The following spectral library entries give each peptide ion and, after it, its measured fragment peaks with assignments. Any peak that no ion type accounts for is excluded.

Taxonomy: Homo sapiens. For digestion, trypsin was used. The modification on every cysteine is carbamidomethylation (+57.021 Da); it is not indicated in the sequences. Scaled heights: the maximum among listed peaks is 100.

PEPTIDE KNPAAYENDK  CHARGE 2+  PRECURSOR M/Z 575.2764
243.15 6 b2
376.18 12 y3
405.69 8 y7++
454.21 30 y8++
482.28 10 b5
487.22 7 y4-H2O
566.27 30 precursor-H2O++
668.29 11 y5
739.33 16 y6
774.38 6 b7
793.33 8 y7-NH3
871.39 5 b8-NH3
907.42 100 y8
1004.43 6 y9-NH3
1021.47 15 y9
Confidence in the match: 0.99